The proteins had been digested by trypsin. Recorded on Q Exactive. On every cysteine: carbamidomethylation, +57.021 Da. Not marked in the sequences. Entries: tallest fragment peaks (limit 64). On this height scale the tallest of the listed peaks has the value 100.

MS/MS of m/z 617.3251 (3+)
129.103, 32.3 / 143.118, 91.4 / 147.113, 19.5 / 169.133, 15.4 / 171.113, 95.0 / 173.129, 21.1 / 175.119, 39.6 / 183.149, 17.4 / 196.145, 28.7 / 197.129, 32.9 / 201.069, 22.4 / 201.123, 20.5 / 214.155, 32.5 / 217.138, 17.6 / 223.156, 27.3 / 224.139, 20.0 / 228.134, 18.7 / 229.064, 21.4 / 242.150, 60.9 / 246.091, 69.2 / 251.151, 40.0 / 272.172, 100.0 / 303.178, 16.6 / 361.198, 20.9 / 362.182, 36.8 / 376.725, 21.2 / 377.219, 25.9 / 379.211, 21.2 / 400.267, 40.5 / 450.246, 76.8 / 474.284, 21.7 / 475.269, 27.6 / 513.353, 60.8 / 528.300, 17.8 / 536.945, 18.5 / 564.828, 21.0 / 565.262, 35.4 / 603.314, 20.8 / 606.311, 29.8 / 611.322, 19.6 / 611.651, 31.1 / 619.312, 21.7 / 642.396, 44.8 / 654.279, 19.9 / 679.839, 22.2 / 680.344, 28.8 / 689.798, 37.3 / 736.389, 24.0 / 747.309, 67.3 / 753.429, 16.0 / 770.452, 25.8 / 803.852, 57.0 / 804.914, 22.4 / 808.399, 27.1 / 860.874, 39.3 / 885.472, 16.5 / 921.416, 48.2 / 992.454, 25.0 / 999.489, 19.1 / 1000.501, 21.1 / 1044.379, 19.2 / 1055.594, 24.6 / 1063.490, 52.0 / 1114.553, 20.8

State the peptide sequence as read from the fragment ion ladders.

The precursor ion at m/z 617.3251 carries charge 3+, so its neutral mass is 1848.953 Da.

y ions read from the C-terminal end; the starting point is water plus a proton (19.018):
y1 175.119: +156.101 = R
y2 272.172: +97.053 = P
y3 400.267: +128.095 = K
y4 513.353: +113.086 = L/I
y5 642.396: +129.043 = E
y6 770.452: +128.056 = Q
y7 885.472: +115.020 = D
y8 1000.501: +115.029 = D
y9 1114.553: +114.052 = N
Remainder from the last y ion to MH+: 735.41 = a gap, left open

b ions read from the N-terminal end; the starting point is a proton (1.007):
b2 242.150: +241.143 = a gap consistent with L/I + Q
b3 379.211: +137.061 = H

Between the cleavages of b 379.211 and y 1114.553, by the precursor mass: 357.20 = a gap, left open

The steps fix [241.143]H[357.20]NDDQELKPR, where a mass stands for residues that they leave open. I and L are not distinguished.

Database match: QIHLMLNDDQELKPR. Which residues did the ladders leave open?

241.143 = QI (calculated 241.143)
357.20 = LML (calculated 357.209)
Whole peptide: calculated 1848.952 Da, measured 1848.953.

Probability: 99%
Explained peaks:
* 175.119 = y1
* 272.172 = y2
* 400.267 = y3
* 513.353 = y4
* 642.396 = y5
* 770.452 = y6
* 885.472 = y7
* 1000.501 = y8
* 1114.553 = y9
* 679.839 = y11++
* 736.389 = y12++
* 804.914 = y13++
* 536.945 = y13+++
* 242.150 = b2
* 379.211 = b3
* 753.429 = y6-NH3
* 376.725 = y6-H2O++
* 377.219 = y6-NH3++
* 224.139 = b2-H2O
* 361.198 = b3-H2O
* 362.182 = b3-NH3
* 474.284 = b4-H2O
* 475.269 = b4-NH3
* 606.311 = b5-NH3
* 1063.490 = b9-NH3
* 214.155 = a2
* 611.322 = parent-H2O+++
* 611.651 = parent-NH3+++
* 223.156 = internal IH-CO
* 228.134 = internal LN
* 251.151 = internal IH
* 680.344 = y11++ M+1